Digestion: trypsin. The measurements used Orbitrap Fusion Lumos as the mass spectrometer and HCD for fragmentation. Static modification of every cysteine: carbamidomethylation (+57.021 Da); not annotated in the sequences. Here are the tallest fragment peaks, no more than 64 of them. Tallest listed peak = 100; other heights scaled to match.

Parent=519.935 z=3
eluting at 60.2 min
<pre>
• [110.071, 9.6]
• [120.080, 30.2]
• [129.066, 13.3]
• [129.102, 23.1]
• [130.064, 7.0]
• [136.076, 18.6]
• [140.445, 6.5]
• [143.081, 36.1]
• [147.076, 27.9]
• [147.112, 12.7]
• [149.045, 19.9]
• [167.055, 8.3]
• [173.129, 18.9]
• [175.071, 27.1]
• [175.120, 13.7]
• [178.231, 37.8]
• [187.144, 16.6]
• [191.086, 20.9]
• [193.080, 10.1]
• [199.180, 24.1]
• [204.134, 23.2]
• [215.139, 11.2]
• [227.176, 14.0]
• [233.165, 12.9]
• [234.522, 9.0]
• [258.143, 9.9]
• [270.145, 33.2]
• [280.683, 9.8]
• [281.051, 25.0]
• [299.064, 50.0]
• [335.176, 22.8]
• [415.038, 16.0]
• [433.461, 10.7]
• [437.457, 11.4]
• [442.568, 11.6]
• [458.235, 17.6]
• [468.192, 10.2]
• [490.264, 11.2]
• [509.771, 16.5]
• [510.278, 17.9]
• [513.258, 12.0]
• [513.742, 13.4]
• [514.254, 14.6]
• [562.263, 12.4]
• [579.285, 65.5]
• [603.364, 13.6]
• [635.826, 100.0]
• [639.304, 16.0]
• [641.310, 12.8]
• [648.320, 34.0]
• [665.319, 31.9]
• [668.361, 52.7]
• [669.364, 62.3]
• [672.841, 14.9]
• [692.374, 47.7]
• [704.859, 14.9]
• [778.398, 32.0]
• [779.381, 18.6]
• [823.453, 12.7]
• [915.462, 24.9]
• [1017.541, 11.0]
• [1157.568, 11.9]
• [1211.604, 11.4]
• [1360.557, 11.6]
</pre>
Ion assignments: {"147.112": "y1", "204.134": "y2", "335.176": "y3", "665.319": "y6", "778.398": "y7", "915.462": "y8", "458.235": "y8++", "1157.568": "y10", "579.285": "y10++", "635.826": "y11++", "692.374": "y12++", "175.071": "b2", "129.102": "y1-H2O", "513.742": "y9-NH3++", "270.145": "b3-H2O", "147.076": "a2", "514.254": "precursor-NH3+++", "110.071": "imm H"}
Candidate: SSLLNQHICAVMGK (confidence 99%)
Modifications: only the fixed ones
Chemical formula: C65H112N20O20S2
Monoisotopic mass: 1556.7803 Da
Matched intensity: 39%
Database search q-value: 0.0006
Neutral mass: 1556.783 Da
Cleavage: one end was not made by the enzyme
Residues the ladder does not order: N5-Q6, C9-V11